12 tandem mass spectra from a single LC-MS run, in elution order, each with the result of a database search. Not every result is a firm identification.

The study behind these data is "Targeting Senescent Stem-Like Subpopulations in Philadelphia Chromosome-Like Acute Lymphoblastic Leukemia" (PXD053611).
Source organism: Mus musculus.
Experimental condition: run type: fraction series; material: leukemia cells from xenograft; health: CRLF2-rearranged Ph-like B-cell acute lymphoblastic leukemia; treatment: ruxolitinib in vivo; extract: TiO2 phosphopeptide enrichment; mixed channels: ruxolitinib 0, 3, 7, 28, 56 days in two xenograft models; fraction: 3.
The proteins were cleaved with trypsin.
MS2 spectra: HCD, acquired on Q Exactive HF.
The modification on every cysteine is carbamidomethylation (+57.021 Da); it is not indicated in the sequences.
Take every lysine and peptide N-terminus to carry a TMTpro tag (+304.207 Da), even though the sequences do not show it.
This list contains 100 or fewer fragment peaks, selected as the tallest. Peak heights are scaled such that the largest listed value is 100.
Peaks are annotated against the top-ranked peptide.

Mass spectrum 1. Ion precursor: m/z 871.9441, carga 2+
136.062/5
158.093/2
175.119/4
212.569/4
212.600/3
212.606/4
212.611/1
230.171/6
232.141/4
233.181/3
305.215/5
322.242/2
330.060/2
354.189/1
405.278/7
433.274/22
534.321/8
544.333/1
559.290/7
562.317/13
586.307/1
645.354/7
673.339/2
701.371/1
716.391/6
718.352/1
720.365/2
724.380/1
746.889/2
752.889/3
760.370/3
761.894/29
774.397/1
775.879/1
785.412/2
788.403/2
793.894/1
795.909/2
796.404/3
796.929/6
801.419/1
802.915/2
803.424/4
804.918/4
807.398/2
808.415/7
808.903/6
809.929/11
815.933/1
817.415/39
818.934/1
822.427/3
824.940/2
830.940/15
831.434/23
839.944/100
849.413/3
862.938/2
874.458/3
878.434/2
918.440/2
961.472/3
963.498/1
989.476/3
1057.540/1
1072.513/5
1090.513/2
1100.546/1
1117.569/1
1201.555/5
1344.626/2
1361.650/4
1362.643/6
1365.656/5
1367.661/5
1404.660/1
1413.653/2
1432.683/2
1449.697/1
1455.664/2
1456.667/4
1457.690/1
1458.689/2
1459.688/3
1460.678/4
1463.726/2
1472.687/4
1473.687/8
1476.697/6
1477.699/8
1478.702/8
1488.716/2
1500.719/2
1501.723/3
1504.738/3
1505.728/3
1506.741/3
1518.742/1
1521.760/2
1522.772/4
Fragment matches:
839.944	p-CH4SO(2+)
433.274	b1
562.317	b2
534.321	a2
645.354	b3-CH4SO
405.278	a1
716.391	b4-CH4SO
305.215	cleaved tag
232.141	y2
803.424	b5-CH4SO
175.119	y1
849.413	b5-H2O
874.458	b6-CH4SO
788.403	y7-NH3
862.938	p-H2O(2+)
158.093	y1-NH3
544.333	y4
775.879	b12-H2O(2+)
963.498	y9
1117.569	y11-CH4SO
701.371	y6-NH3
Peptide: QEM(ox)ASASSSQR(me2)GR 0.30

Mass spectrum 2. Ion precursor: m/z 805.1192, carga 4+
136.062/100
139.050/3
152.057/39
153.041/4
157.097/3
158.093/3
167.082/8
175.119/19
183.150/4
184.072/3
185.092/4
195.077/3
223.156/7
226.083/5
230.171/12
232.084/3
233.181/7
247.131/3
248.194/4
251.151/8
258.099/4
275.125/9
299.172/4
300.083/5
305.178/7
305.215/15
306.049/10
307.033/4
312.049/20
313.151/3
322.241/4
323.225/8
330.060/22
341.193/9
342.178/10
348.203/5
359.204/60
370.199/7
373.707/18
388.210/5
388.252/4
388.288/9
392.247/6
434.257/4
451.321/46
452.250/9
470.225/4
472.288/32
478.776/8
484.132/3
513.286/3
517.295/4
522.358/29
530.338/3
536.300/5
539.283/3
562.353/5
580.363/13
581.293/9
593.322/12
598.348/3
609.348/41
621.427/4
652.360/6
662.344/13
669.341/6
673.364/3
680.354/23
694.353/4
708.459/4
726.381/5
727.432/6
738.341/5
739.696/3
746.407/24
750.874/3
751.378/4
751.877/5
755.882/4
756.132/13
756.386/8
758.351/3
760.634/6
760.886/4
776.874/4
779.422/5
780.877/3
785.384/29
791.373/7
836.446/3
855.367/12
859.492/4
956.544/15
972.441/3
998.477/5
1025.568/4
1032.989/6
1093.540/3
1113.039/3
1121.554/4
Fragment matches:
359.204	y3
609.348	y5
472.288	y4
785.384	b14-H3PO4(2+)
746.407	y6
680.354	b5
175.119	y1
373.707	y6(2+)
305.215	cleaved tag
956.544	y8
662.344	b5-H2O
593.322	b4
342.178	y3-NH3
341.193	y3-H2O
478.776	y8(2+)
305.178	y5(2+)
392.247	b1
669.341	b12(2+)
652.360	a5
536.300	b3
751.877	b13(2+) M+2
998.477	b18-H3PO4(2+)
726.381	y13-H3PO4(2+)
779.422	b6
388.210	internal IHH
348.203	internal PIH
751.378	b13(2+) M+1
1025.568	y9-H3PO4
859.492	y7
313.151	internal PSQ
513.286	y9-H3PO4(2+)
598.348	internal PIHHI
836.446	b7
158.093	y1-NH3
750.874	b13(2+)
Peptide: SGSGSVGNGSSRYS(ph)PSQNS(ph)PIHHIPSR via the M+1 peak 0.95
Share of listed intensity explained: 42%
Taxon: Mus musculus

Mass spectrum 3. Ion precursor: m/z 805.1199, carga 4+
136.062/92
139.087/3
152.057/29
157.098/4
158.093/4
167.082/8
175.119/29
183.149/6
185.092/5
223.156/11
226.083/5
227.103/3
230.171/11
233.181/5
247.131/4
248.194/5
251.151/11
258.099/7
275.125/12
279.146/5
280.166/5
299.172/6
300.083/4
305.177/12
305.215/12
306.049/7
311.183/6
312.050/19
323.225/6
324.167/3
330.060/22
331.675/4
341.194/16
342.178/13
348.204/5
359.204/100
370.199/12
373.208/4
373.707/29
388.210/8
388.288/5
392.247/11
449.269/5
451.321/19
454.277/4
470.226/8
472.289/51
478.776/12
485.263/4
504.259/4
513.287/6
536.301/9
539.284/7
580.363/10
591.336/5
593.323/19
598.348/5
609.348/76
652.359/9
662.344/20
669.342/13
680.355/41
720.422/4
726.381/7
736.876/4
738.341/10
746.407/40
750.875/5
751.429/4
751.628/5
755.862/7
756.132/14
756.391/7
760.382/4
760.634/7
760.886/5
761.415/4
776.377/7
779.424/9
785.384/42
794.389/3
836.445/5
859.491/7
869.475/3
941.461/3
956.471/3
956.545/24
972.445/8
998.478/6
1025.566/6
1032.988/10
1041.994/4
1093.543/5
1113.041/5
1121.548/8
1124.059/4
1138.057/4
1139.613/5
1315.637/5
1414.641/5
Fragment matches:
359.204	y3
609.348	y5
472.289	y4
785.384	b14-H3PO4(2+)
680.355	b5
746.407	y6
175.119	y1
373.707	y6(2+)
956.545	y8
662.344	b5-H2O
593.323	b4
341.194	y3-H2O
669.342	b12(2+)
342.178	y3-NH3
478.776	y8(2+)
305.177	y5(2+)
305.215	cleaved tag
275.125	internal HH
251.151	internal IH
392.247	b1
223.156	internal IH-CO
779.424	b6
536.301	b3
652.359	a5
167.082	internal PS-H2O
388.210	internal IHH
859.491	y7
726.381	y13-H3PO4(2+)
998.478	b18-H3PO4(2+)
513.287	y9-H3PO4(2+)
1025.566	y9-H3PO4
836.445	b7
348.204	internal PIH
185.092	internal PS
750.875	b13(2+)
591.336	y5-H2O
449.269	b2
598.348	internal PIHHI
1139.613	y10-H3PO4
454.277	y4-H2O
485.263	internal PIHH
247.131	internal HH-CO
761.415	b6-H2O
751.429	a6
157.098	internal VG
158.093	y1-NH3
941.461	b17-H3PO4(2+)
Peptide: SGSGSVGNGSSRYS(ph)PSQNS(ph)PIHHIPSR via the M+1 peak 0.95
Share of listed intensity explained: 62%
Taxon: Mus musculus

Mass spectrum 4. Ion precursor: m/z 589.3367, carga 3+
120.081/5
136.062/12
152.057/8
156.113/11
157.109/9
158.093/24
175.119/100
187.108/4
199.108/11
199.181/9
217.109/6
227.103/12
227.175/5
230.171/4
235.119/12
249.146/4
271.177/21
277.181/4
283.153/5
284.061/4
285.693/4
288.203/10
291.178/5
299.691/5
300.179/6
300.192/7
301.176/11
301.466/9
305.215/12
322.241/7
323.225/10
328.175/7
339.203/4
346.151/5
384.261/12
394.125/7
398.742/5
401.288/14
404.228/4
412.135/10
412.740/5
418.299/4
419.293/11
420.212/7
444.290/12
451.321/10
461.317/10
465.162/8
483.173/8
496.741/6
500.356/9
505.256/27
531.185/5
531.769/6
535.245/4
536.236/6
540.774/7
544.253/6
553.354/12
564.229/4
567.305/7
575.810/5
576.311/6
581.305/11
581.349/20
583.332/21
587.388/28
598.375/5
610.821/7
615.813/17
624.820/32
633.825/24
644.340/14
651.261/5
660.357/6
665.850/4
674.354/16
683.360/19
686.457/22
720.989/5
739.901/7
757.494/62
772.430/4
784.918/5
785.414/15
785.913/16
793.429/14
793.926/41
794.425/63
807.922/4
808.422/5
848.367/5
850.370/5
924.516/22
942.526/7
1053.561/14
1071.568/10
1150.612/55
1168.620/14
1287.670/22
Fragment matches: -
Peptide: none found

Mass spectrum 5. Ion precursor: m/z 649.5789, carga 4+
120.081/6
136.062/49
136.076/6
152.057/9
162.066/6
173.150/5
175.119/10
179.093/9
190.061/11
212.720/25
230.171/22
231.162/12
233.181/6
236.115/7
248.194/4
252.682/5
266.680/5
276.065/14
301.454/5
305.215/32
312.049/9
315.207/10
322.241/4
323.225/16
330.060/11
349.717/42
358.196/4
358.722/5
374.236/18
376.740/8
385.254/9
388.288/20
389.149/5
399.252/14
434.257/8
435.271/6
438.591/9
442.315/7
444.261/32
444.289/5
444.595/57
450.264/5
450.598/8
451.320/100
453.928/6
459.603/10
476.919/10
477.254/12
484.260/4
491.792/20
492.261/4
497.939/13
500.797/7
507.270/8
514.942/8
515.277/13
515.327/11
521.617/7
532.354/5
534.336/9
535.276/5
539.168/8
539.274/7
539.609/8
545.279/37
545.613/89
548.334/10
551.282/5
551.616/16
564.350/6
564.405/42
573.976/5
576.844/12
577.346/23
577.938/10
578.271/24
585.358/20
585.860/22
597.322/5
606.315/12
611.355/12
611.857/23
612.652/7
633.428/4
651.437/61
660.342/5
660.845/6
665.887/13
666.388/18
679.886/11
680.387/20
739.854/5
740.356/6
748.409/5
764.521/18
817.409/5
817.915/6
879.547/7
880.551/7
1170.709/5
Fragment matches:
451.320	y1
651.437	y3
564.405	y2
349.717	b4-H3PO4(2+)
305.215	cleaved tag
577.346	b9-H3PO4(2+) M+1
491.792	b7-H3PO4(2+)
764.521	y4
399.252	b5-H3PO4(2+)
231.162	b1(2+)
576.844	b9-H3PO4(2+)
515.327	b2-NH3
548.334	b8-H3PO4(2+)
315.207	b3(2+)
880.551	y5 M+1
879.547	y5
660.845	b10-H3PO4(2+) M+1
660.342	b10-H3PO4(2+)
266.680	b2(2+)
532.354	b2
597.322	b8(2+)
389.149	internal CDL
633.428	y3-H2O
Peptide: RAPS(ph)VANIGS(ph)HCDLSLK via the M+2 peak 0.85
Share of listed intensity explained: 32%
Taxon: Mus musculus

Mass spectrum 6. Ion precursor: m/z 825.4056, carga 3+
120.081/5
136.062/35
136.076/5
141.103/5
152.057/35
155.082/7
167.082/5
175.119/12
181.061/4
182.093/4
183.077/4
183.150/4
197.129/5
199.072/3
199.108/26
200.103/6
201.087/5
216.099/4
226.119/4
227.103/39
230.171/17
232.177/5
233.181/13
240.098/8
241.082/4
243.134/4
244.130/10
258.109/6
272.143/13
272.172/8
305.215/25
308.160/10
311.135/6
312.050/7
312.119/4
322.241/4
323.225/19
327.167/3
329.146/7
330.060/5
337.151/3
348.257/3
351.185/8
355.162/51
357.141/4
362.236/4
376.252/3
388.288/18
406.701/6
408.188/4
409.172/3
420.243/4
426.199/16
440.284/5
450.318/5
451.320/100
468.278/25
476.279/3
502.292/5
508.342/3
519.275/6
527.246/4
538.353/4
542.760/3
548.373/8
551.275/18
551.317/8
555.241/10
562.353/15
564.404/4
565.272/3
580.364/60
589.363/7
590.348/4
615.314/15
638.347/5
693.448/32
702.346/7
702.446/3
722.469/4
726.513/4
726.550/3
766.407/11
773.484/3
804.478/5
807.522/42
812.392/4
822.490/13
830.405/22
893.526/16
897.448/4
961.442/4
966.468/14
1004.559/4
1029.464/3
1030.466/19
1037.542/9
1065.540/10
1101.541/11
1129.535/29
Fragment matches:
451.320	y1
580.364	y2
355.162	internal PEQ
693.448	y3
468.278	b1
305.215	cleaved tag
1030.466	b6-H3PO4 M+1
893.526	y5
426.199	internal PEQA
562.353	y2-H2O
822.490	y4
555.241	internal PEQAE
329.146	internal EQA
311.135	internal EQA-H2O
136.076	imm Y
804.478	y4-H2O
502.292	y6-H2O(2+)
440.284	a1
1004.559	y6-NH3
337.151	internal PEQ-H2O
1029.464	b6-H3PO4
Peptide: YMT(ph)Q(deam)MSVPEQAELEK via the M+1 peak 0.40 or YMTQMS(ph)VPEQAELEK via the M+2 peak 0.20 or YMT(ph)QMSVPEQAELEK via the M+2 peak 0.05

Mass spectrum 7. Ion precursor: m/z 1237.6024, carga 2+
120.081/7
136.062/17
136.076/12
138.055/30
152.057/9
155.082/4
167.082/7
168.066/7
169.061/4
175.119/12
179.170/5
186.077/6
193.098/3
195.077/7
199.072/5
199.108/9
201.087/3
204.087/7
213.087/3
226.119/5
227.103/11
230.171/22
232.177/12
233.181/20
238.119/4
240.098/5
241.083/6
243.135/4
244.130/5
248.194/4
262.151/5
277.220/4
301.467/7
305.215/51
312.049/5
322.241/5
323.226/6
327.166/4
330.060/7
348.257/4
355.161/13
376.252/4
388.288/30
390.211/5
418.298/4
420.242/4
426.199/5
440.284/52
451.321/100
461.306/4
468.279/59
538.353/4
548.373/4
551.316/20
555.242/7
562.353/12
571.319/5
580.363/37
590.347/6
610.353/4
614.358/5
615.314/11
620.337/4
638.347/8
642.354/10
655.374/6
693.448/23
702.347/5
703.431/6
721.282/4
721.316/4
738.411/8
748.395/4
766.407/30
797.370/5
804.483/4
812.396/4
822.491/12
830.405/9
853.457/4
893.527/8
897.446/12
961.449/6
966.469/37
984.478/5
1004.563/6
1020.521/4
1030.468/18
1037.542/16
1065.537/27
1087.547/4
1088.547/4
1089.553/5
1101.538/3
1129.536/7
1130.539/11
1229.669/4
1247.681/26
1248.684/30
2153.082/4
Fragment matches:
451.321	y1
468.279	b1
440.284	a1
305.215	cleaved tag
580.363	y2
1248.684	y8 M+1
1247.681	y8
693.448	y3
355.161	internal PEQ
136.076	imm Y
822.491	y4
562.353	y2-H2O
893.527	y5
555.242	internal PEQAE
1004.563	y6-NH3
426.199	internal PEQA
571.319	a2
1229.669	y8-H2O
804.483	y4-H2O
Peptide: YMT(ph)Q(deam)MSVPEQAELEK via the M+1 peak 0.55 or YMTQMS(ph)VPEQAELEK via the M+2 peak 0.15 or YMT(ph)QMSVPEQAELEK via the M+2 peak 0.15

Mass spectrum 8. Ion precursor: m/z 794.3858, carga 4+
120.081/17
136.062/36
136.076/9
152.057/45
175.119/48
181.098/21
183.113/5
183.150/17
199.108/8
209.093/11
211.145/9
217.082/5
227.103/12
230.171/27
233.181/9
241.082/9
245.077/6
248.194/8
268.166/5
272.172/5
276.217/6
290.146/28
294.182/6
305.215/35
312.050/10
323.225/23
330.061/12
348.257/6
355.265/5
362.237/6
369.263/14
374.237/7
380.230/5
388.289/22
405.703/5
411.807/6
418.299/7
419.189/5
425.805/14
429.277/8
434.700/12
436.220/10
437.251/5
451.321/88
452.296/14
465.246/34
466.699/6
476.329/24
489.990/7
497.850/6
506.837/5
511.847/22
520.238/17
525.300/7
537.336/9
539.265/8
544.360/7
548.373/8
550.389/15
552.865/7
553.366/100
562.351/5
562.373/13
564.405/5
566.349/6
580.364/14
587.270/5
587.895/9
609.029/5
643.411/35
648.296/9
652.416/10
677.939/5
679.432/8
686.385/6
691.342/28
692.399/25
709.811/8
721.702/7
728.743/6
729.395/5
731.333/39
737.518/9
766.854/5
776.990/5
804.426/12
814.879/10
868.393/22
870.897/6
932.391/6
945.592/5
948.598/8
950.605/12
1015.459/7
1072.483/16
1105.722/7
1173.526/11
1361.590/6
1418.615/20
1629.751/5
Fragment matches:
553.366	b5-H3PO4(2+)
175.119	y1
731.333	y6-CH4SO
305.215	cleaved tag
290.146	y2
692.399	b7-H3PO4(2+)
476.329	b3(2+)
511.847	b4(2+)
868.393	y7-CH4SO
1418.615	y13-CH4SO
520.238	y4
120.081	imm F
1072.483	y9-CH4SO
369.263	b1(2+)
425.805	b2(2+)
434.700	y7-CH4SO(2+)
1173.526	y10-CH4SO
737.518	b1
648.296	y5
1015.459	y8-CH4SO
1105.722	b5-H3PO4
932.391	y7
1361.590	y12-CH4SO
466.699	y7(2+)
268.166	internal PLG
419.189	y3
Peptide: KLTAT(ph)PT(ph)PLGGMTGFHM(ox)QTEDR via the M+1 peak 0.90 or KLTAT(ph)PTPLGGMT(ph)GFHM(ox)QTEDR via the M+1 peak 0.05
Share of listed intensity explained: 38%
Taxon: Mus musculus

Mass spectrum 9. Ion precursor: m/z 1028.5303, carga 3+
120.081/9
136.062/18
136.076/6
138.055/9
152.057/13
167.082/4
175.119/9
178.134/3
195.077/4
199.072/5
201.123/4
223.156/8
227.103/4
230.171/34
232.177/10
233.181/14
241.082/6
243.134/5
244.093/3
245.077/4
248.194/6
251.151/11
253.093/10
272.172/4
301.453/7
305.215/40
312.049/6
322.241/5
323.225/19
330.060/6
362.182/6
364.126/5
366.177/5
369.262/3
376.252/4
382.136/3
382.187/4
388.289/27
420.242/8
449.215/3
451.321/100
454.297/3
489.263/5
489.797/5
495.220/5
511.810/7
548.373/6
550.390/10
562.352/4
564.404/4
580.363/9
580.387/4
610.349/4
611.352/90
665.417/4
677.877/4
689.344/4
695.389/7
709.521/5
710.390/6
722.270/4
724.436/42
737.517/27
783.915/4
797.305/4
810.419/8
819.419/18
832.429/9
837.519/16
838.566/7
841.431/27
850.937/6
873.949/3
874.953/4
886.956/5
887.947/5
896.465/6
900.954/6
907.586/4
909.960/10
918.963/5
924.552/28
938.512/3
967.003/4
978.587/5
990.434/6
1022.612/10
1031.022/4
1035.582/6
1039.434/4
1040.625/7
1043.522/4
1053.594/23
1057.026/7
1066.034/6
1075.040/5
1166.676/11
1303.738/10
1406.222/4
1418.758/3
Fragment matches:
451.321	y1
611.352	y2
724.436	y3
305.215	cleaved tag
924.552	y5
737.517	b1
841.431	b10-H3PO4(2+)
1053.594	y6
837.519	y4
251.151	internal HL
1166.676	y7
909.960	b11-H3PO4(2+)
1303.738	y8
1022.612	b4-H3PO4
253.093	internal DH
223.156	internal HL-CO
511.810	b4-H3PO4(2+)
838.566	b2
1035.582	y6-H2O
709.521	a1
243.134	internal LE
495.220	internal EDHL
364.126	internal EDH-H2O
366.177	internal DHL
1031.022	b13-H3PO4(2+)
907.586	b3-H3PO4
245.077	internal ED
783.915	b9-H3PO4(2+)
201.123	internal SL
382.136	internal EDH
454.297	b3-H3PO4(2+)
369.262	b1(2+)
244.093	internal NE
1418.758	y9
Peptide: KTS(ph)DANETEDHLESLICK via the M+1 peak 0.75 or KTSDANET(ph)EDHLESLICK via the M+1 peak 0.20
Taxon: Mus musculus

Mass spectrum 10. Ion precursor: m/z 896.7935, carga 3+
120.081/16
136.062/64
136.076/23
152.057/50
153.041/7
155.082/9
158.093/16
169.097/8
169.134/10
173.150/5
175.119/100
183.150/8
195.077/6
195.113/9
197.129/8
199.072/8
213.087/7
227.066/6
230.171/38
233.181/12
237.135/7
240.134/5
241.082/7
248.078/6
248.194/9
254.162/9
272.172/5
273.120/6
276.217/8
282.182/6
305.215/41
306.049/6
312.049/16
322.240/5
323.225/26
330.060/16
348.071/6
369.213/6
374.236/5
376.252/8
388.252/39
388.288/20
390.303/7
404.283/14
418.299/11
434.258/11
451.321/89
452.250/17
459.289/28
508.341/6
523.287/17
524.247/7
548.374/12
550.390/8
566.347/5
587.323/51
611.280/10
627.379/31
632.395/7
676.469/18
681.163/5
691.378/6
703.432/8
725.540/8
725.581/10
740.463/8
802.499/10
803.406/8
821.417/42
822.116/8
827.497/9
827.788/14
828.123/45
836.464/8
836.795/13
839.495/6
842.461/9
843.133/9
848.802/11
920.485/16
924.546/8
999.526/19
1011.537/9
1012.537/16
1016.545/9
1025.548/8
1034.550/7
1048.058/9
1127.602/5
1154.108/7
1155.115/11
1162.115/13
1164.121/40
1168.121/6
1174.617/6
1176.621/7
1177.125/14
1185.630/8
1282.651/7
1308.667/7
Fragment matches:
175.119	y1
587.323	y10(2+)
821.417	y7
305.215	cleaved tag
627.379	b4-CH4SO
459.289	b2-CH4SO
136.076	imm Y
523.287	b2
452.250	b1
920.485	y8
158.093	y1-NH3
611.280	y5
740.463	b5-CH4SO
803.406	y7-H2O
524.247	y4
691.378	b4
282.182	internal PAL
369.213	internal PLSA
273.120	y2-NH3
240.134	internal APA
Peptide: M(ox)APALS(ph)GANLTSPRVPLSAYDR via the M+1 peak 0.50 or M(ox)APALSGANLTS(ph)PRVPLSAYDR via the M+1 peak 0.35
Taxon: Mus musculus

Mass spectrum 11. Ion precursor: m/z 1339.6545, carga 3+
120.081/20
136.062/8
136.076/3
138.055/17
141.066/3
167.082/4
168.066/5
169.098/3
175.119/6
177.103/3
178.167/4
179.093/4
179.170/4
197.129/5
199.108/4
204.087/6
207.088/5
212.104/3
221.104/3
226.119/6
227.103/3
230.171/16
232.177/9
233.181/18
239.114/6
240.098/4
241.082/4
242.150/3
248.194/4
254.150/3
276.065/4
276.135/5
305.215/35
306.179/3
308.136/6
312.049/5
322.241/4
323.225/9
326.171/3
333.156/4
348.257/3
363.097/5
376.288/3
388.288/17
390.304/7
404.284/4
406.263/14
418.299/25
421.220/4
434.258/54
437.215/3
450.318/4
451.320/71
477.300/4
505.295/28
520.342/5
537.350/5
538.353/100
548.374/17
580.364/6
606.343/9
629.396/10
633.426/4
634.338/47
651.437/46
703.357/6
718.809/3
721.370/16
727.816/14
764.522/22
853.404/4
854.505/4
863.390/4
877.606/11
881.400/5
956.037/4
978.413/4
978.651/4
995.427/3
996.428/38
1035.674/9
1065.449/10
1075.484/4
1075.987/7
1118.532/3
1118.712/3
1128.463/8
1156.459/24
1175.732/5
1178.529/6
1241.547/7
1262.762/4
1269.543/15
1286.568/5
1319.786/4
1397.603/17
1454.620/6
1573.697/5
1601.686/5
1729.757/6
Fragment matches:
538.353	y2
451.320	y1
434.258	b1
634.338	b3
651.437	y3
996.428	b6
305.215	cleaved tag
505.295	b2
1156.459	b7
764.522	y4
120.081	imm F
1397.603	b9
721.370	b4
1269.543	b8
406.263	a1
877.606	y5
1035.674	y7
606.343	a3
1128.463	a7
1075.987	b16-H3PO4(2+) M+1
1241.547	a8
239.114	internal TH
1454.620	b10
1729.757	b12
703.357	b4-H2O
881.400	b5
1175.732	y9-CH4SO
520.342	y2-H2O
1601.686	b11
1573.697	a11
363.097	internal SCD
276.135	internal FQ
863.390	b5-H2O
1319.786	y11-CH4SO
477.300	a2
978.651	y6
1075.484	b16-H3PO4(2+)
333.156	internal QGF
853.404	a5
276.065	internal CD
978.413	b6-H2O
1262.762	y10-CH4SO
633.426	y3-H2O
221.104	internal TH-H2O
242.150	internal LQ
1118.712	y8-CH4SO
Peptide: EAESCDCLQGFQLTHS(ph)LGGGTGSGM(ox)GTLLISK via the M+1 peak 0.40 or EAESCDCLQGFQLT(ph)HSLGGGTGSGM(ox)GTLLISK via the M+1 peak 0.30 or EAESCDCLQGFQLTHSLGGGTGS(ph)GM(ox)GTLLISK via the M+1 peak 0.10 or EAESCDCLQGFQLTHSLGGGT(ph)GSGM(ox)GTLLISK via the M+1 peak 0.05

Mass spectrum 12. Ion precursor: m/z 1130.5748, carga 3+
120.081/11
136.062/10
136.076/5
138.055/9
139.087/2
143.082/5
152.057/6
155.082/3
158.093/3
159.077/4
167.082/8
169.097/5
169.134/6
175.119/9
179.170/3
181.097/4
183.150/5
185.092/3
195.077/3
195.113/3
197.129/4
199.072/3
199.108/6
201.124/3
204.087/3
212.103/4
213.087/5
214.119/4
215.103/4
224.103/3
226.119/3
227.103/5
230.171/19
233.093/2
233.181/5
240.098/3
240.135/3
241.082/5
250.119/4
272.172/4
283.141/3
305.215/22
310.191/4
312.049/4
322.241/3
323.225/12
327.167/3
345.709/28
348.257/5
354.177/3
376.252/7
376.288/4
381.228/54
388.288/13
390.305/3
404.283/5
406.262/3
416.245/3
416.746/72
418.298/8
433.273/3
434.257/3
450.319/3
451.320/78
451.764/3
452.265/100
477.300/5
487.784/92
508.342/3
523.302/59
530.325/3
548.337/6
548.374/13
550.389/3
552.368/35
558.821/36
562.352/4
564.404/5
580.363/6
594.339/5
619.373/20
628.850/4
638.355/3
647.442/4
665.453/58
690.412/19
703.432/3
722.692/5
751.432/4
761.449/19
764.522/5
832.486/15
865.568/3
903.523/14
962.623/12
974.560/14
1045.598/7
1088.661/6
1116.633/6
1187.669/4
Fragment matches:
451.320	y1
665.453	y3
552.368	y2
305.215	cleaved tag
619.373	b4
690.412	b5
761.449	b6
832.486	b7
903.523	b8
974.560	b9
962.623	y6
1045.598	b10
376.252	b1
548.337	b3
1088.661	y8-H3PO4
1116.633	b11
477.300	b2
764.522	y4
348.257	a1
1187.669	b12
647.442	y3-H2O
214.119	internal AAA
530.325	b3-H2O
865.568	y5
Peptide: ATAAAAAAAAAAS(ph)VASASSSSTAGS(ph)PTVLTK via the M+1 peak 0.60 or ATAAAAAAAAAASVASASSSST(ph)AGS(ph)PTVLTK via the M+1 peak 0.05 or ATAAAAAAAAAASVASASSSS(ph)TAGS(ph)PTVLTK via the M+1 peak 0.05